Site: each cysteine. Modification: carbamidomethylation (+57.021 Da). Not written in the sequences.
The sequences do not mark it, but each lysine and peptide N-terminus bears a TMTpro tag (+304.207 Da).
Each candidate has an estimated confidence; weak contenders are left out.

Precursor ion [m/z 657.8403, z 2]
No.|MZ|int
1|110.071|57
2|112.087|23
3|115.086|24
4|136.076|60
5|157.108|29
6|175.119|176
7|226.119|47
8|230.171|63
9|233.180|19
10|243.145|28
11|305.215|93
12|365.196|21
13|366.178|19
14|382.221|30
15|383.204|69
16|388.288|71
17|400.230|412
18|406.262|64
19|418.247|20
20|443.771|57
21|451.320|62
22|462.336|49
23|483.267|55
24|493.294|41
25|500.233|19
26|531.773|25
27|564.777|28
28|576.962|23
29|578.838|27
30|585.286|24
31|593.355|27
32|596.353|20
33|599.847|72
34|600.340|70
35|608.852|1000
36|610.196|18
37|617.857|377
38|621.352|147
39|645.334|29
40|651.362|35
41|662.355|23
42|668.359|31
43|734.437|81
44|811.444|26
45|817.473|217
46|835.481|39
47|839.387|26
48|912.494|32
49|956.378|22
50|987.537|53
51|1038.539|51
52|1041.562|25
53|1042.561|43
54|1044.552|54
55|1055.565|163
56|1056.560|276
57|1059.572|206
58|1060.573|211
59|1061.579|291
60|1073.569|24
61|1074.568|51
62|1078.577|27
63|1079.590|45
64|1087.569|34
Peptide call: TSQLT[Phospho]PQR, 99%
Mods: phosphorylation on T5 | Calculated mass: 1313.6665 Da | Precursor mass error: -0.4 ppm | Share of listed intensity explained: 46% | Backbone bonds with an ion: 6 of 7 | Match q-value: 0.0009 | Precursor neutral mass: 1313.666 Da
Fragment annotation: immonium R-NH3 = 112.087 | y1-H2O = 157.108 | y1 = 175.119 | PQ internal = 226.119 | intact tag = 305.215 | y3-H2O = 382.221 | y3-NH3 = 383.204 | y3 = 400.230 | b1 = 406.262 | y4-H3PO4 = 483.267 | b2 = 493.294 | a3 = 593.355 | y5-H3PO4 = 596.353 | precursor-H3PO4(2+) = 608.852 | b3 = 621.352 | b4 = 734.437 | y7-H3PO4 = 811.444 | b5-H3PO4 = 817.473

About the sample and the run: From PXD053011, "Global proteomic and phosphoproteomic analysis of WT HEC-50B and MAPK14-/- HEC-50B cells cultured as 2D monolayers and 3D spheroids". The analysed material came from Homo sapiens. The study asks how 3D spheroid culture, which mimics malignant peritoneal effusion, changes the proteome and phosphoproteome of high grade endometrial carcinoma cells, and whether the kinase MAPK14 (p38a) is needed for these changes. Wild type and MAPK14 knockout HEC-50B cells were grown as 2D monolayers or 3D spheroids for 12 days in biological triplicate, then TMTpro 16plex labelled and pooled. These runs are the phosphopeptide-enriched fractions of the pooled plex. Experimental condition: strain: HEC-50B; material: cells; time: 12 days culture; extract: phosphopeptides (Fe-NTA enrichment); mixed conditions: wild type and MAPK14 knockout, 2D monolayer and 3D spheroid; fraction: 2. Proteolytic enzyme: trypsin. Acquisition details: instrument Orbitrap Exploris 480, fragmentation HCD.